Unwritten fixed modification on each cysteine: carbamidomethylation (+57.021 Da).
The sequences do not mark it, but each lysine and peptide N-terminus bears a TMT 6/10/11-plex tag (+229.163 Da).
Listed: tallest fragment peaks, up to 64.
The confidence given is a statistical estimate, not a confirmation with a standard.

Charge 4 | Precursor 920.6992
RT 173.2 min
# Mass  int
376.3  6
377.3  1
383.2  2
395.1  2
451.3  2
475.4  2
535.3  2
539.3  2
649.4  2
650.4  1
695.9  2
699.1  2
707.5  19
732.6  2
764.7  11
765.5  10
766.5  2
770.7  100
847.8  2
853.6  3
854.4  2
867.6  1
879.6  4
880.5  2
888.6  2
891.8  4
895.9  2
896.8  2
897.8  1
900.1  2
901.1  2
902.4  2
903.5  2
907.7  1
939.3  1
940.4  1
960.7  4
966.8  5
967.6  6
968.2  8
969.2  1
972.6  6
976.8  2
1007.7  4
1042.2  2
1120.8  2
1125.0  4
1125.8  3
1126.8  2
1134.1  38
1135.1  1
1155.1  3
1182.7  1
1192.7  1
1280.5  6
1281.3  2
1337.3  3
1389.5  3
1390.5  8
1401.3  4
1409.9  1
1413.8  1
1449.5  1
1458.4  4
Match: KPEDWDEEMDGEW(+31.99)EPPVIQNPEYK
Confidence in the match: 15%
Alternative assignments: KPEDW(+31.99)DEEMDGEWEPPVIQNPEYK, probability 15%
Peak labels (first sequence): 376.3 (y1); 377.3 (y1 isotope); 539.3 (y2); 707.5 (y10++); 879.6 (y5); 880.5 (y5 isotope); 895.9 (b11++); 960.7 (b12++); 1007.7 (y6); 1125.0 (b14-H2O++); 1134.1 (b14++); 1280.5 (b17++); 1337.3 (b18++); 1401.3 (b19++); 1458.4 (b20++)

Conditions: Taxonomy: Homo sapiens. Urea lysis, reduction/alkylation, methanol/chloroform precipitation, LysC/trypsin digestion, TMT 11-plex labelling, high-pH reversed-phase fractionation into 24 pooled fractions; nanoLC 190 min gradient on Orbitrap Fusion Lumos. Sample conditions: run type: fraction series; strain: Jurkat; material: cells; health: T-cell acute lymphoblastic leukemia cell line; time: 4 hours; tmt channels: vehicle (DMSO) x3, ALV1 1 µM, ALV2 1 µM; fraction: 13. The proteins had been digested by trypsin. Note that the data were acquired on Orbitrap Fusion Lumos with CID fragmentation. MS2 resolution: low (0.5 m/z tolerance).